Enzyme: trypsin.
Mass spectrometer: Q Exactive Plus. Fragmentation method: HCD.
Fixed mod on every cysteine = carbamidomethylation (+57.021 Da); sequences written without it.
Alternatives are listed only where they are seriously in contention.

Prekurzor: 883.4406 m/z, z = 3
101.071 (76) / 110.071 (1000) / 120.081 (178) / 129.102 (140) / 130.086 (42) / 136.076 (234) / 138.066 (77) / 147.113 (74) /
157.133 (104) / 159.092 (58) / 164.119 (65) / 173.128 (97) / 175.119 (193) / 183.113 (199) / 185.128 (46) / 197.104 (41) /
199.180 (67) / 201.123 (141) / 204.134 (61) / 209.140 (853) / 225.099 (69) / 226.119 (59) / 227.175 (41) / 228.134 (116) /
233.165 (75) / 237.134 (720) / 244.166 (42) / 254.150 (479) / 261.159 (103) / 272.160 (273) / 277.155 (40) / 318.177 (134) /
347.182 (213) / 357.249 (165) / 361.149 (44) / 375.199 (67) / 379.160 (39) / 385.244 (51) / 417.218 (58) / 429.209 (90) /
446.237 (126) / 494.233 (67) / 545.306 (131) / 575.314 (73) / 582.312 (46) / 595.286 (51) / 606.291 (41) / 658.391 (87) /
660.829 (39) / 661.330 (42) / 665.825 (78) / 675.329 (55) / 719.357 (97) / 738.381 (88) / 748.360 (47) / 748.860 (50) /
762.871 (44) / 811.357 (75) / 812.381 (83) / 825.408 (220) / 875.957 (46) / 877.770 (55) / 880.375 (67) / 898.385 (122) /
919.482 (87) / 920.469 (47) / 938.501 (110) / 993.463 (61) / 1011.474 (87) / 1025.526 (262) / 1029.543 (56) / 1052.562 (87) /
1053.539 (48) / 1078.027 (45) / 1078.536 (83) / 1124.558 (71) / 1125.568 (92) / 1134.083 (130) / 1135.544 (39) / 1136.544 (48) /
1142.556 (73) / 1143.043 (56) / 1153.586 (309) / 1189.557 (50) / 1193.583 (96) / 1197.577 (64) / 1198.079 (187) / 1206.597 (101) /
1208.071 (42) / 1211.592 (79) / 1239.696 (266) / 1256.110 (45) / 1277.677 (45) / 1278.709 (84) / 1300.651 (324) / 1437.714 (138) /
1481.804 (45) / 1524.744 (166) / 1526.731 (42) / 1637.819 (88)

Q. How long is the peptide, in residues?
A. It contains 23 residues.

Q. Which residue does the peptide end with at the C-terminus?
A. Arginine, written R.

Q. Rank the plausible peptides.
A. HVQETTDSILSHFQSLSYSLAER
Certainty: high, 99%

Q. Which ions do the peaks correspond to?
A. 101.071 Imm-Q | 110.071 Imm-H | 120.081 Imm-F | 136.076 Imm-Y | 157.133 internal LA-CO | 173.128 internal SI-CO | 175.119 y1 | 183.113 internal SI-H2O | 185.128 internal LA | 197.104 internal SH-CO | 199.180 internal IL-CO | 201.123 internal SI | 209.140 a2 | 225.099 internal SH | 227.175 internal IL | 228.134 internal VQ | 237.134 b2 | 254.150 internal SLA-H2O | 272.160 internal SLA | 347.182 b3-H2O | 375.199 y3 | 494.233 b4 | 575.314 y5 | 595.286 b5 | 606.291 b11^2 | 665.825 b12-H2O^2 | 719.357 y12^2 | 738.381 y6 | 748.360 b13^2 | 748.860 b13^2 isotope | 762.871 y13^2 | 811.357 b7 | 812.381 b14^2 | 825.408 y7 | 875.957 y15^2 | 877.770 parent-NH3^3 | 880.375 b8-H2O | 898.385 b8 | 919.482 y16^2 | 920.469 y8-H2O | 938.501 y8 | 993.463 b9-H2O | 1011.474 b9 | 1025.526 y9 | 1078.027 y19^2 | 1078.536 y19^2 isotope | 1124.558 b10 | 1125.568 b10 isotope | 1136.544 y10-NH3 | 1142.556 y20^2 | 1153.586 y10 | 1193.583 b11-H2O | 1197.577 y21-H2O^2 | 1198.079 y21-NH3^2 | 1206.597 y21^2 | 1211.592 b11 | 1256.110 y22^2 | 1300.651 y11 | 1437.714 y12 | 1524.744 y13 | 1637.819 y14